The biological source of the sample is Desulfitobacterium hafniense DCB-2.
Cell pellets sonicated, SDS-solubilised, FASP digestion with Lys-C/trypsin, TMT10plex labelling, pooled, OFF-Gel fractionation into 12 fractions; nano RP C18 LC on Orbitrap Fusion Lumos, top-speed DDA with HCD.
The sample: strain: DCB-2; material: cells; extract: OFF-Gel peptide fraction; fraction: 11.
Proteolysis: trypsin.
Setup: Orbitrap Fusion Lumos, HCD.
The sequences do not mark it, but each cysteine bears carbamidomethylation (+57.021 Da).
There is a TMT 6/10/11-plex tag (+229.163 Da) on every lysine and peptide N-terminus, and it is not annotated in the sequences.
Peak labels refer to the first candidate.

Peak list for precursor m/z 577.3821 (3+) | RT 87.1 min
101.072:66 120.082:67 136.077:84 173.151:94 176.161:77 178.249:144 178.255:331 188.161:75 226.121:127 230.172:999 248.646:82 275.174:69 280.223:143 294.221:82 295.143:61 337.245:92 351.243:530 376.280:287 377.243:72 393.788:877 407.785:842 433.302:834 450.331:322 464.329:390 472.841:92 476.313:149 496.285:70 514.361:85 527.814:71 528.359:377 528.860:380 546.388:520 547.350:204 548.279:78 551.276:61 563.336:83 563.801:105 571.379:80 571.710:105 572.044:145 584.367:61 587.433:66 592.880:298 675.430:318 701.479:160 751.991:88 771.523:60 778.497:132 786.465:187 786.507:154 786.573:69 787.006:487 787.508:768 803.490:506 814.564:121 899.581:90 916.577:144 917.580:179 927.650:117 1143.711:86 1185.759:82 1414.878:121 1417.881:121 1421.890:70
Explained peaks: 376.28 y1; 433.30 y2; 546.39 y3; 675.43 y4; 803.49 y5; 916.58 y6; 1143.71 y8; 587.43 b1; 294.22 b1²⁺; 701.48 b2; 351.24 b2²⁺; 814.56 b3; 407.79 b3²⁺; 927.65 b4; 464.33 b4²⁺; 528.36 b5²⁺; 592.88 b6²⁺; 786.47 y5-NH3; 584.37 b6-NH3²⁺; 786.57 a3; 571.38 prec-H2O³⁺; 571.71 prec-NH3³⁺; 101.07 imm Q; 230.17 whole tag; 528.86 b5²⁺ M+1; 572.04 prec-NH3³⁺ M+1
Possible sequences:
1. KNLIQELGK [99%]
Modifications: only the fixed ones; Theoretical neutral mass: 1729.1070 Da; Error: +10.1 ppm; Matched intensity: 56%; Bond coverage: 8 of 8; Source protein: Aminotransferase (Dhaf_1309, B8G247); Measured neutral mass: 1729.124 Da